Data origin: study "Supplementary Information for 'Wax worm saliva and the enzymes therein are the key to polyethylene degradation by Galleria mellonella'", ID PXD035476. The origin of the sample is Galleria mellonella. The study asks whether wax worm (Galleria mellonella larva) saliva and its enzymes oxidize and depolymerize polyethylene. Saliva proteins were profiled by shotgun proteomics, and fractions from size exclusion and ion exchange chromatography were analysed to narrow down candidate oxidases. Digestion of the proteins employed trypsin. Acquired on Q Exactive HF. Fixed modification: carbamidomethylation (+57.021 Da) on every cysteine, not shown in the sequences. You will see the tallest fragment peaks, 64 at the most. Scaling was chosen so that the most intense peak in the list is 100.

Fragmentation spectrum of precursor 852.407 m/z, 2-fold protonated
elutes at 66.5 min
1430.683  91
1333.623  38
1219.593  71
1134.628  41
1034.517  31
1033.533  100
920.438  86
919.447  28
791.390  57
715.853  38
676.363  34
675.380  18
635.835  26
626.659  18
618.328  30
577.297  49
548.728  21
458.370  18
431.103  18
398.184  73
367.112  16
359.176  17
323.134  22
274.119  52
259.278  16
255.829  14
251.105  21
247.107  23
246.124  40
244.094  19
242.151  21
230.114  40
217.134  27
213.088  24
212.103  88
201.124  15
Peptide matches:
1) SWPNWLEDVSSIRN[+0.9840] (very high)
Mods: deamidation on N14
Calculated mass: 1702.7951 Da
Bonds covered: 8 of 13
Protein: Peptidoglycan-recognition protein (LOC113519541, A0ABM3MX55)
Protein positions: 179-192
Protein's organism: Galleria mellonella
Measured neutral mass: 1702.799 Da
Residues whose order the peaks leave open: S1-W2, S10-N14
Peak identities: 201.124 internal-SI | 212.103 internal-PN | 246.124 a2 | 274.119 b2 | 398.184 internal-WPN | 577.297 y5 | 676.363 y6 | 715.853 y12++ | 791.390 y7 | 920.438 y8 | 1033.533 y9 | 1219.593 y10 | 1333.623 y11 | 1430.683 y12